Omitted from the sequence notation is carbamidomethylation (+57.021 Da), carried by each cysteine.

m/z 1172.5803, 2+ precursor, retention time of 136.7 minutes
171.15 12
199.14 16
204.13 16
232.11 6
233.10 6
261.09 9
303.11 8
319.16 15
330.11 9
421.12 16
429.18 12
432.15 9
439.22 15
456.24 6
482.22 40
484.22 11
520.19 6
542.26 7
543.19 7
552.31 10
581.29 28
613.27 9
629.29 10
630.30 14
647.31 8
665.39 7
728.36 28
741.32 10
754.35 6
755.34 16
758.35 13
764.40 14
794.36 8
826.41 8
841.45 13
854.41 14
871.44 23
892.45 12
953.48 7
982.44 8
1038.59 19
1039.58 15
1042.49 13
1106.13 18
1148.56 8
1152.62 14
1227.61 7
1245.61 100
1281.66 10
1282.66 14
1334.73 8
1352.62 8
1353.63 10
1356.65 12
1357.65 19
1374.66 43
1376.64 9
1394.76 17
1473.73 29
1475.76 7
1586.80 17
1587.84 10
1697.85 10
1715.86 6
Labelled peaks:
mz,ion
171.15,a2
199.14,b2
204.13,y2
303.11,int. MGN
319.16,y3
432.15,int. MGNE
482.22,y4
484.22,b5-NH3
581.29,y5
613.27,b6-NH3
630.30,b6
728.36,y6
741.32,b7-NH3
758.35,b7
841.45,y7
854.41,b8-NH3
871.44,b8
953.48,b9-NH3
1148.56,y10
1227.61,y11-H2O
1245.61,y11
1356.65,y12-H2O
1357.65,y12-NH3
1374.66,y12
1473.73,y13
1586.80,y14
1697.85,y15-NH3
Leading candidate: VVMGNEQLVEPGSYLFVYDGK [99%]
Modifications: none | Molecular formula: C107H162N24O33S | Calculated monoisotopic mass: 2343.1457 Da | Share of listed intensity explained: 58% | Cleavages seen: 13 of 20 | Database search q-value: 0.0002 | Specificity: one end was not made by the enzyme | Order not shown by the fragments: M3-E6, G12-Y14, G20-K21

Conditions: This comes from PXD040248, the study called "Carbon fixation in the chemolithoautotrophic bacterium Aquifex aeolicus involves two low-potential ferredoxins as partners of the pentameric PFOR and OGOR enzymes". The biological material was derived from Aquifex aeolicus. Protease used: trypsin. Run on Q Exactive, fragmented with HCD.